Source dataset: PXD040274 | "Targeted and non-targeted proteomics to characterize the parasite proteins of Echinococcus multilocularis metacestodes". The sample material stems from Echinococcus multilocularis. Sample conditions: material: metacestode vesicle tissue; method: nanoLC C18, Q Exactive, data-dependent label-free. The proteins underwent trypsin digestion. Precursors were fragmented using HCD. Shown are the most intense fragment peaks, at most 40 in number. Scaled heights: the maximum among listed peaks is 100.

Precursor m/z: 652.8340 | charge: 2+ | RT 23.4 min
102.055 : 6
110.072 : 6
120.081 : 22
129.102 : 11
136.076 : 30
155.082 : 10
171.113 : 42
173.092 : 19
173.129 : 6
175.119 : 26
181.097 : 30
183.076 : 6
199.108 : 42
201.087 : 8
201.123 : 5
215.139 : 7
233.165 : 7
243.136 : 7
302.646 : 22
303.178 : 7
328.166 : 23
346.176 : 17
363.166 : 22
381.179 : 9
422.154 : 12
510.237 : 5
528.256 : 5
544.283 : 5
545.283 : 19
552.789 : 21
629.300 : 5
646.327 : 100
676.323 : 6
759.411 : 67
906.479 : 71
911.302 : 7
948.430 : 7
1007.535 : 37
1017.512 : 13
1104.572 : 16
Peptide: EAPTFITNQQR
ID confidence: near certain
Mods: none; Error: +1.1 ppm; Bond coverage: 8 of 10; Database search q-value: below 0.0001; Protein match: Talin 2 (EmuJ_001166200, A0A068XTY4); Position in protein: 1732-1742; Residues the ladder does not order: E1-A2, N8-Q9
Fragment ions: 102.06 = a1, 120.08 = immonium F, 171.11 = internal PT-CO, 173.09 = a2, 175.12 = y1, 181.10 = internal PT-H2O, 183.08 = b2-H2O, 199.11 = internal PT, 201.09 = b2, 215.14 = internal IT, 303.18 = y2, 328.17 = internal PTF-H2O, 346.18 = internal PTF, 381.18 = b4-H2O, 528.26 = y4-NH3, 544.28 = y9-NH3++, 545.28 = y4, 552.79 = y9++, 629.30 = y5-NH3, 646.33 = y5, 759.41 = y6, 906.48 = y7, 1007.54 = y8, 1104.57 = y9